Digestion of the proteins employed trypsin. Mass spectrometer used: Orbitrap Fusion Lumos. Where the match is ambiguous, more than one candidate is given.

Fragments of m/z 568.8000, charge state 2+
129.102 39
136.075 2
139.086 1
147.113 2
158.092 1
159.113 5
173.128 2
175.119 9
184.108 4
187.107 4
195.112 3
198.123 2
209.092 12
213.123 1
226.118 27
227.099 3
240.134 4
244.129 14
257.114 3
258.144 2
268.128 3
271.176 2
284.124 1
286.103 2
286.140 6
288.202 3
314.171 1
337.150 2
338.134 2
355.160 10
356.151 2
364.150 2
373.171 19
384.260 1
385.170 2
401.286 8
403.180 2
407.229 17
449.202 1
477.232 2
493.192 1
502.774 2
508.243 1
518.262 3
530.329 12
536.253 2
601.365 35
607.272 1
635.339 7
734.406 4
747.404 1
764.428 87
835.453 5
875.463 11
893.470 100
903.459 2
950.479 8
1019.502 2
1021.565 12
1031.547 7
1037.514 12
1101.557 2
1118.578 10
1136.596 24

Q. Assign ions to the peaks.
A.
ion	m/z
y1	175.119
y2	288.202
y3	401.286
y4	530.329
y5	601.365
y6	764.428
y7	893.470
y8	1021.565
b2	244.129
b3	373.171
b5	607.272
y1-NH3	158.092
y2-NH3	271.176
y3-NH3	384.260
y6-NH3	747.404
y7-H2O	875.463
y8-NH3++	502.774
b2-H2O	226.118
b2-NH3	227.099
b3-H2O	355.160
prec	1136.596
KE-H2O internal	240.134
KE internal	258.144
AEI internal	314.171
EYA internal	364.150
YAEI internal	477.232
EYAE internal	493.192
Y immonium	136.075

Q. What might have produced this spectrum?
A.
- DKEYAEIIR 99%

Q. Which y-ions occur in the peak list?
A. y1, y2, y3, y4, y5, y6, y7 and y8.

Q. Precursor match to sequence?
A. Since the calculated m/z is 568.8009, the error works out to -1.7 ppm.

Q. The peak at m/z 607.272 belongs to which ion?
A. Assignment for m/z 607.272: b5, i.e. the first 5 residues (DKEYA), charge 1+.

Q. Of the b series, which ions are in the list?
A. b2, b3 and b5.